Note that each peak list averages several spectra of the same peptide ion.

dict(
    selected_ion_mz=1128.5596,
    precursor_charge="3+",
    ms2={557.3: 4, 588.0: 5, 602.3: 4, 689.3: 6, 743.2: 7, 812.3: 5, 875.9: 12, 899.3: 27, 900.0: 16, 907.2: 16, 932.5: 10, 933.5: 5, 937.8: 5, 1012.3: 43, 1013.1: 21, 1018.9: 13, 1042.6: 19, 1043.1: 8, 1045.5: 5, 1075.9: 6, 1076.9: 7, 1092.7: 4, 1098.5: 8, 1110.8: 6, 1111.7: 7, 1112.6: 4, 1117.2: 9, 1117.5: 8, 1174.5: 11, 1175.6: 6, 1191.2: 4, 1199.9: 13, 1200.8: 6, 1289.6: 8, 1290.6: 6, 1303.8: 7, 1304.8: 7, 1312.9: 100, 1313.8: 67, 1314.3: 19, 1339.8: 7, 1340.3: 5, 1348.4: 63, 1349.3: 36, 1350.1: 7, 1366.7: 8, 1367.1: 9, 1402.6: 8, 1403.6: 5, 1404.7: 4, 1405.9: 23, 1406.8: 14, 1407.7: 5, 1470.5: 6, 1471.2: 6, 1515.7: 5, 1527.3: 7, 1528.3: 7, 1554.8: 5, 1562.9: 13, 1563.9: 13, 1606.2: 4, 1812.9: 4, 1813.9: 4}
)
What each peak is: 932.5: y7+ | 1045.5: y8+ +I | 1174.5: y9+ +E | 1289.6: y10+ +D | 1402.6: y11+ +L | 1515.7: y12+ +I | 1812.9: y15+ +PSI | 907.2: y15++ | 1012.3: y17++ +PL | 1199.9: y20++ +C(cam)SK | 1312.9: y22++ +PE | 1348.4: y23++ +A | 899.3: y23+++ | 1405.9: y24++ +D | 1470.5: y25++ +E | 1527.3: y26++ +N | 1018.9: y26+++ | 1562.9: y27++ +A | 1042.6: y27+++ | 689.3: b6+ | 743.2: b7-NH3+ | 933.5: y7+ isotope | 1175.6: y9+ isotope | 1290.6: y10+ isotope | 1403.6: y11+ isotope | 1813.9: y15+ isotope
Assignment: C(cam)VANEDAPEC(cam)SKPLPSIILDEIC(cam)QVEKLR
P(correct): 0.99
PTMs: carbamidomethylation on C1, carbamidomethylation on C10 and carbamidomethylation on C23
Chemical formula: C143H239N39O49S3
Monoisotopic mass: 3382.6571 Da
Share of listed intensity explained: 53%
Bond coverage: 15 of 28
Protein: Albumin (ALB, P19121)
Residues: 80-108
Stretches of unproven order: C1-V2, P8-E9, C10-K12, P13-L14, P15-I17, C23-R29

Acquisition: Species of origin: Gallus gallus. Fragmentation used: CID. Fragments were measured at unit resolution, so match them within 0.5 m/z.